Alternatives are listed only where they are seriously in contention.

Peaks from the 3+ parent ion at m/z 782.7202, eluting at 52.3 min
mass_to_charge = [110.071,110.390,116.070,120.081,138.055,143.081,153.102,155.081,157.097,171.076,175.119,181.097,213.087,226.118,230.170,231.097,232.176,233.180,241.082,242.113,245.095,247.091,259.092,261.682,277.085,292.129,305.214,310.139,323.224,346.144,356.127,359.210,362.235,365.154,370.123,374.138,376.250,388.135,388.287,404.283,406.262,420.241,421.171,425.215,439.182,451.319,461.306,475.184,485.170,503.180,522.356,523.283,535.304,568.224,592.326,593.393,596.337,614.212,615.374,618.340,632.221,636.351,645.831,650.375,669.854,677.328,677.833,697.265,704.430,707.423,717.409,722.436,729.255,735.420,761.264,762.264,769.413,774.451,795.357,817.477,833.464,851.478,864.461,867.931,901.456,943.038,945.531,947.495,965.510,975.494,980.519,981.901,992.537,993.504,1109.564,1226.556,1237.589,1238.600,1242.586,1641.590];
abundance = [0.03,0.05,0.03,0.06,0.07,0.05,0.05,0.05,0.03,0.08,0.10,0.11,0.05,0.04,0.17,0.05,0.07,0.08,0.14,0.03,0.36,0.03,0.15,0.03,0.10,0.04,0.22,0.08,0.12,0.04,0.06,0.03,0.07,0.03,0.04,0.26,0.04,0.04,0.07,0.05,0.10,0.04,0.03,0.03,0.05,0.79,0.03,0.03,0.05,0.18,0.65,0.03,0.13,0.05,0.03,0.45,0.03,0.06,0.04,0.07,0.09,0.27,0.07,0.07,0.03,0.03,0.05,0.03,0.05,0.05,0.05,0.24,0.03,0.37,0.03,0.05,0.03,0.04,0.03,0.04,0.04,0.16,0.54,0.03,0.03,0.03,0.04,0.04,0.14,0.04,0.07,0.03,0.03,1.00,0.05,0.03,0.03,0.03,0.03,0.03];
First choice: [TMTpro]-TETVEEPM[Oxidation]EEEEAAK[TMTpro] (99%)
Mods: a TMTpro tag on the N-terminus, oxidation on M8 and a TMTpro tag on K15 | Calculated monoisotopic mass: 2345.1441 Da | Precursor error: -2.3 ppm | Share of listed intensity explained: 71% | Backbone bonds with an ion: 13 of 14 | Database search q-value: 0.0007 | Source protein: Endoplasmin (HSP90B1, P14625) | Taxon: Homo sapiens | Residues whose order the peaks leave open: P7-M8
Ions assigned: 451.319 -> y1, 522.356 -> y2, 261.682 -> y2++, 593.393 -> y3, 722.436 -> y4, 851.478 -> y5, 980.519 -> y6, 1109.564 -> y7, 677.328 -> y9++, 406.262 -> b1, 535.304 -> b2, 636.351 -> b3, 735.420 -> b4, 864.461 -> b5, 993.504 -> b6, 1237.589 -> b8, 704.430 -> y4-H2O, 833.464 -> y5-H2O, 618.340 -> b3-H2O, 717.409 -> b4-H2O, 975.494 -> b6-H2O, 707.423 -> a4, 965.510 -> a6, 143.081 -> int AA, 213.087 -> int ET-H2O, 231.097 -> int ET, 241.082 -> int EE-H2O, 245.095 -> int PM[Oxidation], 259.092 -> int EE, 277.085 -> int M[Oxidation]E, 356.127 -> int EPM[Oxidation]-H2O, 370.123 -> int EEE-H2O, 374.138 -> int EPM[Oxidation], 388.135 -> int EEE, 503.180 -> int EEPM[Oxidation], 632.221 -> int PM[Oxidation]EEE, 761.264 -> int PM[Oxidation]EEEE, 305.214 -> whole tag, 677.833 -> y9++ 13C, 1238.600 -> b8 13C

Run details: Organism of origin: Homo sapiens. For digestion, trypsin was used. Fragmentation: HCD; instrument: Orbitrap Exploris 480.